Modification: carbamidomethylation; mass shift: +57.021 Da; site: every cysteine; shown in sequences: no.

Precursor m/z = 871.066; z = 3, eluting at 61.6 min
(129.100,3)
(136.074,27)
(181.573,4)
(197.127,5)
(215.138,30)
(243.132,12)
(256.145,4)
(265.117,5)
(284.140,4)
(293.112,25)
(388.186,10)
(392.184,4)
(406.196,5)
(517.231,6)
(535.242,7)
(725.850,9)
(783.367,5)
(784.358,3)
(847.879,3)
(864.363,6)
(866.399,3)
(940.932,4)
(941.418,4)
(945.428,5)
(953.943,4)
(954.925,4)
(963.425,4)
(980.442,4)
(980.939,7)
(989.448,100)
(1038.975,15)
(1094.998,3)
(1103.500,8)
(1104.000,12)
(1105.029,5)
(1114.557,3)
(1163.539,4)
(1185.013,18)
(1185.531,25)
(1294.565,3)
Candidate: EIYEVPWEDRMSLVNSRCQEA
ID confidence: 99%
Mods: only the fixed ones; Monoisotopic mass: 2610.1843 Da; Explained intensity: 85%; Bond coverage: 12 of 20; Protein match: Cystatin-S (CST4, P01036); Organism: Homo sapiens; Measured neutral mass: 2610.176 Da; Residues the ladder does not order: E1-I2, S12-L13, N15-A21
Interpreted peaks: 864.36 y(7), 963.43 y(8), 1163.54 y(10), 1294.57 y(11), 725.85 y(12)^2+, 783.37 y(13)^2+, 847.88 y(14)^2+, 940.93 y(15)^2+, 989.45 y(16)^2+, 1038.98 y(17)^2+, 1103.50 y(18)^2+, 1185.01 y(19)^2+, 243.13 b(2), 406.20 b(3), 535.24 b(4), 945.43 y(8)-H2O, 980.44 y(16)-H2O^2+, 980.94 y(16)-NH3^2+, 1095.00 y(18)-NH3^2+, 388.19 b(3)-H2O, 517.23 b(4)-H2O, 215.14 a(2), 197.13 VP internal, 256.15 PW-CO internal, 265.12 YE-CO internal, 284.14 PW internal, 293.11 YE internal, 136.07 immonium Y, 1104.00 y(18)^2+ 13C

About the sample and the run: This one is from Homo sapiens. Endogenous (native) tear fluid peptides were profiled to characterise circulating O-glycopeptides and how O-glycan proximity affects proteolytic cleavage. Tear fluid from two individual donors and one pooled sample was analysed label-free without enzymatic digestion. Recorded for this sample: material: tear fluid; extract: endogenous peptides (10 kDa filtrate). Enzyme field: none; sample not digested. Tandem mass spectra were obtained on Orbitrap Eclipse by means of HCD fragmentation.